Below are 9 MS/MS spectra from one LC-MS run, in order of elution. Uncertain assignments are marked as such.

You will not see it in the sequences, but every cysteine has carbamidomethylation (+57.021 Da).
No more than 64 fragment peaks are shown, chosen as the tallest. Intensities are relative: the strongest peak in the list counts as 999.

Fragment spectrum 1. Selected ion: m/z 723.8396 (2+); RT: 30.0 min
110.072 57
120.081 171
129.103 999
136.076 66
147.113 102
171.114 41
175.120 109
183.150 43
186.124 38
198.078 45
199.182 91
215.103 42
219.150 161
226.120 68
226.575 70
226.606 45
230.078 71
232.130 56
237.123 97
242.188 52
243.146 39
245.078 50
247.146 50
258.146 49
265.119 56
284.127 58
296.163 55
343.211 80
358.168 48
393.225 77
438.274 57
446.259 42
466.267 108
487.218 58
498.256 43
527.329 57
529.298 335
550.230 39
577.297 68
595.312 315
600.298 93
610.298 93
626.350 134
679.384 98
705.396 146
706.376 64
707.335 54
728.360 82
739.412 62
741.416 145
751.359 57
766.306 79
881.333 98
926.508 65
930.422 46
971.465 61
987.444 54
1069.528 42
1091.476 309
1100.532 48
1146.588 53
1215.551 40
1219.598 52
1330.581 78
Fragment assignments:
y2 +NV: 232.13
b2 +NK: 243.15
b3 +D: 358.17
b4 +E: 487.22
b5 +L: 600.30
b6 +Q: 728.36
b8 +SD: 930.42
b9 +G: 987.44
b10 +L: 1100.53
b11 +D: 1215.55
y2-NH3: 215.10
b2-NH3: 226.12
Peptide candidates: {"NKDELQSDGLDNV": "90%"}
Calculated monoisotopic mass: 1445.6634 Da
Bonds covered: 9 of 12
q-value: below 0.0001
Residues the ladder does not order: N1-K2, S7-D8, N12-V13

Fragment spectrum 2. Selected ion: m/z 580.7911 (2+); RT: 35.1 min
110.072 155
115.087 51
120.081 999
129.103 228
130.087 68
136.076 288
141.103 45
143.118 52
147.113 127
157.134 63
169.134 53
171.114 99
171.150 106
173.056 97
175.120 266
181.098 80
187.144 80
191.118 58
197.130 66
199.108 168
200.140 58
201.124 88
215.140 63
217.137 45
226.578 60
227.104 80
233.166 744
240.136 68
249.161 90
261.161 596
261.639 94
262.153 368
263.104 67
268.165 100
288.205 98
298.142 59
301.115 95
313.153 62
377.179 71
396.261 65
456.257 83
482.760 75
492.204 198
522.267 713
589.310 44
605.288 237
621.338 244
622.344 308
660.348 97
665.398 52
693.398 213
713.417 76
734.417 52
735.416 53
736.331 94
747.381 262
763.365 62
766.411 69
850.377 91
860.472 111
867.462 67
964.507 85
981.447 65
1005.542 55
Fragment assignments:
y1 +R: 175.12
y4 +EVW: 589.31
y5 +A: 660.35
y6 +S: 747.38
y7 +L: 860.47
b2 +GD: 173.06
b3 +Q: 301.12
Peptide candidates: {"GDQLSAEVWR": "90%"}
Calculated monoisotopic mass: 1159.5622 Da
Bonds covered: 6 of 9
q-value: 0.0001
Residues the ladder does not order: G1-D2, E7-W9
Another precursor seems to contribute: KPGLPEAPTNMLDDSR, charge 3, m/z 580.96; its peaks: y2 262.15, y3 377.18, b4 396.26, y4 492.20, y5 605.29, b7 693.40, y6 736.33, y7 850.38, b10 1005.54

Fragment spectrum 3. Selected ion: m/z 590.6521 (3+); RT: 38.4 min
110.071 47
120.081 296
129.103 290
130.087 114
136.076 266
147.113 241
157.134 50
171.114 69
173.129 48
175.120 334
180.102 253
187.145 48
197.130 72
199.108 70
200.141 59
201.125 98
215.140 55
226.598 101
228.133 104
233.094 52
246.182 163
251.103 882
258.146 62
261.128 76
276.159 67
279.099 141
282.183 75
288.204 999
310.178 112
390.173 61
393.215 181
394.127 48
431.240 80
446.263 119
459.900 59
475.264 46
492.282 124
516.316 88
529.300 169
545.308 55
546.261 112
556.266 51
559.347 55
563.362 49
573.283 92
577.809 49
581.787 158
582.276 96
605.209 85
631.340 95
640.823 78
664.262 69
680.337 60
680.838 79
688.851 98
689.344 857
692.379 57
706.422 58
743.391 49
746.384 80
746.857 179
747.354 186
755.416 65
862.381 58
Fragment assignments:
y1 +K: 147.11
y2 +V: 246.18
y5 +PAD: 529.30
y7 +VD: 743.39
y11++: 577.81
y14++ +ELL: 755.42
b2 +LM(+15.99): 261.13
b3 +E: 390.17
y1-H2O: 129.10
y1-NH3: 130.09
b2-CH4SO: 197.13
Peptide candidates: {"LM(+15.99)ELLGPEKVDPADVK": "90%"}
Calculated monoisotopic mass: 1768.9281 Da
Bonds covered: 7 of 15
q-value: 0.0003
Residues the ladder does not order: L1-M2, G6-K9, V10-D11, P12-D14

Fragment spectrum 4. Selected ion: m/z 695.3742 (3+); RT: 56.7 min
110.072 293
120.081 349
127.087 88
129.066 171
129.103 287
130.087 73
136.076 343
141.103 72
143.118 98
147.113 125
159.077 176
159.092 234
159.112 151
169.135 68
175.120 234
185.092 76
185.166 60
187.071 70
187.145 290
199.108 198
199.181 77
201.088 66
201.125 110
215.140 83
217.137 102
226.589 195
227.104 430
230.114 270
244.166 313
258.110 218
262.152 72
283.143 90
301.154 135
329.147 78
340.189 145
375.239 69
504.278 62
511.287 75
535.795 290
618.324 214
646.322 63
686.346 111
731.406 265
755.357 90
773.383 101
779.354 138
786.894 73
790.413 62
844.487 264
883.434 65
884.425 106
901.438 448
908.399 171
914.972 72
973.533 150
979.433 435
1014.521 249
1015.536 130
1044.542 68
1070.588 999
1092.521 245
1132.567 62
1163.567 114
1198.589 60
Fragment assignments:
y1 +R: 175.12
y2 +S: 262.15
y3 +I: 375.24
y4 +E: 504.28
y5 +N: 618.32
y6 +L: 731.41
y7 +I: 844.49
y8 +E: 973.53
y9 +P: 1070.59
y9++: 535.80
b7: 686.35
b8 +S: 773.38
b9 +Q: 901.44
b10 +I: 1014.52
y5-NH3++: 301.15
b9-H2O: 883.43
b9-NH3: 884.43
internal IPE: 340.19
Peptide candidates: {"KASGLNDSQIPEILNEISR": "99%"}
Calculated monoisotopic mass: 2083.0909 Da
Bonds covered: 12 of 18
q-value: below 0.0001
Residues the ladder does not order: K1-D7

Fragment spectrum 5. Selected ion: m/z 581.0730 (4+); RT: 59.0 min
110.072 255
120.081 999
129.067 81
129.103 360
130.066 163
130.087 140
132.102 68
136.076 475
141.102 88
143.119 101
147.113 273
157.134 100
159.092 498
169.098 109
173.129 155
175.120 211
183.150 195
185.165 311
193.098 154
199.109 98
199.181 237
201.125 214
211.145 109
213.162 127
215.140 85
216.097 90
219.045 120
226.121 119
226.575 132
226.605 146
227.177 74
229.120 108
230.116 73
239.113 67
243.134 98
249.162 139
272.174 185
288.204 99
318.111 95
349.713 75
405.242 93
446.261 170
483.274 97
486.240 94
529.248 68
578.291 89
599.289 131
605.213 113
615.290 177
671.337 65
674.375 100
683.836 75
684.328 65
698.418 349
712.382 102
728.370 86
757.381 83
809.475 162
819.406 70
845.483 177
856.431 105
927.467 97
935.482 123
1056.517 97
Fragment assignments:
y1 +R: 175.12
y4 +SHS: 486.24
y5 +E: 615.29
y6 +I: 728.37
y7 +Q: 856.43
y8 +A: 927.47
y9 +E: 1056.52
y10++ +V: 578.29
y11++ +W: 671.34
b2 +LS: 201.13
b15-NH3++: 845.48
a2: 173.13
H immonium: 110.07
W immonium: 159.09
Peptide candidates: {"LSTQVKPLIWVEAQIESHSR": "99%"}
Calculated monoisotopic mass: 2320.2539 Da
Bonds covered: 10 of 19
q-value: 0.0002
Residues the ladder does not order: L1-S2, T3-I9, S17-S19

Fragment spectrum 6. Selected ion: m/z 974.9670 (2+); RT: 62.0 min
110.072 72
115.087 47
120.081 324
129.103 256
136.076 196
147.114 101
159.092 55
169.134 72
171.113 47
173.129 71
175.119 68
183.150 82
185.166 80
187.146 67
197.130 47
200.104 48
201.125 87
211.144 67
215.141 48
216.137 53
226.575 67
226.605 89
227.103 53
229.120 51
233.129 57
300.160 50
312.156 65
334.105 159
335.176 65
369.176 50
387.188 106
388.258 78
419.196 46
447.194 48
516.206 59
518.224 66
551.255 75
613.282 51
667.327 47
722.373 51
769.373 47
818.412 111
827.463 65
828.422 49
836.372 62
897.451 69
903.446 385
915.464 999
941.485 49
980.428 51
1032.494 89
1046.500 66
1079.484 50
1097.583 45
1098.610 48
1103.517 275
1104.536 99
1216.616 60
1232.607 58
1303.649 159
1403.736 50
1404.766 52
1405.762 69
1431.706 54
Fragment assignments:
y1 +K: 147.11
y3 +GM: 335.18
y5 +SE: 551.26
y8 +PGL: 818.41
y9 +P: 915.46
y10 +M: 1046.50
y11 +G: 1103.52
y12 +L: 1216.62
y13 +S: 1303.65
y14 +Q: 1431.71
b3 +MSD: 334.11
b4 +L: 447.19
b5 +A: 518.22
y1-H2O: 129.10
y9-H2O: 897.45
a4: 419.20
internal SDLA: 387.19
Peptide candidates: {"MSDLAQSLGMPPGLSEGMK": "99%"}
Calculated monoisotopic mass: 1947.9104 Da
Bonds covered: 12 of 18
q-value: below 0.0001
Residues the ladder does not order: M1-D3, P12-L14, S15-E16, G17-M18

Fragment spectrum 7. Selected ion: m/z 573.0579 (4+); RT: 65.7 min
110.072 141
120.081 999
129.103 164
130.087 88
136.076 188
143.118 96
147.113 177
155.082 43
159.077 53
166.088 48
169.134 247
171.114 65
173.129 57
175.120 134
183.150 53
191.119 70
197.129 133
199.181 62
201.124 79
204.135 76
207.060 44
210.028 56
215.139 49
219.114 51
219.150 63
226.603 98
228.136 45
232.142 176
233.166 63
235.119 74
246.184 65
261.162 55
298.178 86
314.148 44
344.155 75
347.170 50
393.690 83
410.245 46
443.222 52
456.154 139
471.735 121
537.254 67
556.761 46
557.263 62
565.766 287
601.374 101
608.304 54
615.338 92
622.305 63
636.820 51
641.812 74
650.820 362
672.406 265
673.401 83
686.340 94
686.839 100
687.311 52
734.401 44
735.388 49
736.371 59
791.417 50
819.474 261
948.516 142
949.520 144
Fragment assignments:
y1 +K: 147.11
y2 +V: 246.18
y5 +NQL: 601.37
y6 +A: 672.41
y7 +F: 819.47
y7++: 410.25
b2 +HP: 235.12
b5 +WEH: 687.31
b5++: 344.16
b6++ +V: 393.69
b7++ +V: 443.22
b8++ +G: 471.74
b9++ +M: 537.25
b10++ +G: 565.77
b11++ +L: 622.31
b12++ +G: 650.82
b13++ +A: 686.34
y1-H2O: 129.10
y1-NH3: 130.09
b10-H2O++: 556.76
b12-H2O++: 641.81
internal GL-CO: 143.12
internal GL: 171.11
internal FA-CO: 191.12
internal FA: 219.11
internal GLG: 228.14
internal ANQ: 314.15
H immonium: 110.07
F immonium: 120.08
b10-H2O++ isotope: 557.26
b13++ isotope: 686.84
Peptide candidates: {"HPWEHVVGMGLGAVFANQLVK": "99%"}
Calculated monoisotopic mass: 2288.1888 Da
Bonds covered: 15 of 20
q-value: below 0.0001
Residues the ladder does not order: H1-P2, W3-H5, N17-L19

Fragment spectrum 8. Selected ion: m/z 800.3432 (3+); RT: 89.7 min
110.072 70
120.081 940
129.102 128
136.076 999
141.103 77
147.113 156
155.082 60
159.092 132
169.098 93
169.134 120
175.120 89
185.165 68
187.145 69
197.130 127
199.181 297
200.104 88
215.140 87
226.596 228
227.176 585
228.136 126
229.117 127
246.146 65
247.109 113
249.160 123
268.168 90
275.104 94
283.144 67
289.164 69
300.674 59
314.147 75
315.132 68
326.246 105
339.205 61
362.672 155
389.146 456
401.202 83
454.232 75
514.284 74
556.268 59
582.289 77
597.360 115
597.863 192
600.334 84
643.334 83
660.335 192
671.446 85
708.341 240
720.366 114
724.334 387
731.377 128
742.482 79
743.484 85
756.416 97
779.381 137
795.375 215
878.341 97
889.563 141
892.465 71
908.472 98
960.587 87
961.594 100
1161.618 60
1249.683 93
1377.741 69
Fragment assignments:
y1 +K: 147.11
y5++: 314.15
y6 +P: 724.33
y6++: 362.67
y7 +A: 795.38
y8 +I: 908.47
b2 +(-17.03)-QY: 275.10
b3 +N: 389.15
b7: 878.34
y1-H2O: 129.10
y6-CH4SO: 660.34
y7-CH4SO: 731.38
a2: 247.11
F immonium: 120.08
Y immonium: 136.08
Peptide candidates: {"(-17.03)-QYNLDNM(+15.99)MDGFYIAPAFM(+15.99)DK": "80%", "(-17.03)-QYNLDNMM(+15.99)DGFYIAPAFM(+15.99)DK": "5%"}
Localization is not certain.
Another precursor seems to contribute: ILVPVAADQIQCQAFAALQVLK, charge 3, m/z 799.46; its peaks: b2 227.18, b3 326.25, y6 671.45, y7 742.48, y9 960.59

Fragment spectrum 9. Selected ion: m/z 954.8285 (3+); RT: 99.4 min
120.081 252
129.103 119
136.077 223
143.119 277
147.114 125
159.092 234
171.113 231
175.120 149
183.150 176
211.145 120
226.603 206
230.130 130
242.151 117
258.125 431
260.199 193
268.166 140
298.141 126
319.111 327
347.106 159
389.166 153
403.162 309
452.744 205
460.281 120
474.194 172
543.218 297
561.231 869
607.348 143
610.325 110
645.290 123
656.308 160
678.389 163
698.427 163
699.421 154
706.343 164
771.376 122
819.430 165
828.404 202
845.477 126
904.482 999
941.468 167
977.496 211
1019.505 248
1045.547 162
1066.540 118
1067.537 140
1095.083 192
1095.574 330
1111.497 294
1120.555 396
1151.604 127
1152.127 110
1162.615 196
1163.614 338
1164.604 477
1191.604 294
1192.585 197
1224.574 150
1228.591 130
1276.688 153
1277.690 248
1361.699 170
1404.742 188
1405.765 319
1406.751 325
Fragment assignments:
y1 +R: 175.12
y6: 706.34
y7 +L: 819.43
y9 +SA: 977.50
y11++ +EI: 610.33
y19++: 1045.55
y20++ +V: 1095.08
y21++ +I: 1151.60
b3 +(-17.03)-QQY: 403.16
b4 +A: 474.19
b5 +S: 561.23
b5-H2O: 543.22
b6-H2O: 656.31
Y immonium: 136.08
Peptide candidates: {"(-17.03)-QQYASIVASVNRLETEISALSDSELR": "90%"}
Calculated monoisotopic mass: 2861.4407 Da
Bonds covered: 10 of 25
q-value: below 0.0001
Residues the ladder does not order: Q1-Y3, A8-T15, E16-I17, S18-A19, S21-L25

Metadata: The sample is from Arabidopsis thaliana. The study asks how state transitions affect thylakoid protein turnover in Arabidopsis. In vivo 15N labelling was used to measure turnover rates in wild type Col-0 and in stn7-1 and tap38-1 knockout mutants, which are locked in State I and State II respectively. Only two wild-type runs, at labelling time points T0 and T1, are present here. Sample details: strain: Col-0; genotype: wild type; treatment: 15N metabolic labelling. Digest: trypsin. Spectra were recorded on Orbitrap Exploris 240 using HCD fragmentation.